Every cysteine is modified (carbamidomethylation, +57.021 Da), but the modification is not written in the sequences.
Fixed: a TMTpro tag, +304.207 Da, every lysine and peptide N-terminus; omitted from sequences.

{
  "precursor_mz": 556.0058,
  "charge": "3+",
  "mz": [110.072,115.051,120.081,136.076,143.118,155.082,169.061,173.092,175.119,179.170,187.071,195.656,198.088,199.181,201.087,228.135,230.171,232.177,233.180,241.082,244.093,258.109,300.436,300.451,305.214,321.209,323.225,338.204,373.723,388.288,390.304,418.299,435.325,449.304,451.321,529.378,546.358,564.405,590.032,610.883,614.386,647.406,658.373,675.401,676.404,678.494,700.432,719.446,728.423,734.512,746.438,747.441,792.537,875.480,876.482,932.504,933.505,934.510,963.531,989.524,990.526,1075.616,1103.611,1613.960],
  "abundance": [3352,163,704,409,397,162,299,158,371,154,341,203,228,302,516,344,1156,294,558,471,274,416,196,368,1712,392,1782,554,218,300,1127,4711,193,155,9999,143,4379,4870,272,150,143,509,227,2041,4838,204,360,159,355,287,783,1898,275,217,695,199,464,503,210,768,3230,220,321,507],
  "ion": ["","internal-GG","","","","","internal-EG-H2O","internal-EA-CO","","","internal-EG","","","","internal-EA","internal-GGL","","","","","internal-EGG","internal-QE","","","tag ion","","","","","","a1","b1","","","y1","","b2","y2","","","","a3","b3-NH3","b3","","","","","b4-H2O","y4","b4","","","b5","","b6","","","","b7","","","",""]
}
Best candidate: IQEAEGGLIK, confident
Molecular formula: C62[13C]14H130N14[15N]4O22
Theoretical neutral mass: 1664.9958 Da
Precursor mass error: -0.1 ppm
Share of listed intensity explained: 56%
Bonds covered: 9 of 9
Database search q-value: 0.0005
Precursor neutral mass: 1664.996 Da
Residues whose order the peaks leave open: none

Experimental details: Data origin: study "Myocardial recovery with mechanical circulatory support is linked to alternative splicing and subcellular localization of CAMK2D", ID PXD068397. Derived from Homo sapiens. Digestion of the proteins employed trypsin. Instrument: Q Exactive HF-X. These are deconvoluted peaks, so an ion of higher charge, the precursor included, can appear at its 1+ m/z.